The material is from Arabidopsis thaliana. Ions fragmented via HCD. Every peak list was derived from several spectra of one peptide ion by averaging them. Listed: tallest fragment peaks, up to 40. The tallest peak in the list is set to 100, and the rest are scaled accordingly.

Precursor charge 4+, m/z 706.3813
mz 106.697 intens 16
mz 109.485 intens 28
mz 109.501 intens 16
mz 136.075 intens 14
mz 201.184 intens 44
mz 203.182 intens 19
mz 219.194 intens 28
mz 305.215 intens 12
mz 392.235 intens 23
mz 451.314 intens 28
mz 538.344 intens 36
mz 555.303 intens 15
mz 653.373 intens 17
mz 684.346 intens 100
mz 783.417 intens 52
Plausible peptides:
1. (itraq8)-SYEVLATDAANSLAFALQDSK(itraq8)	very likely
PTMs: an iTRAQ 8-plex tag on the N-terminus and an iTRAQ 8-plex tag on K21 | Elemental formula: C111[13C]14H200N30[15N]2O41 | Cleavages seen: 7 of 20 | Species: Arabidopsis thaliana
Matched peaks: 451.31 y1 +K(itraq8); 538.34 y2 +S; 653.37 y3 +D; 392.24 b1 +(itraq8)-S; 555.30 b2 +Y; 684.35 b3 +E; 783.42 b4 +V; 136.08 imm Y; 305.22 whole tag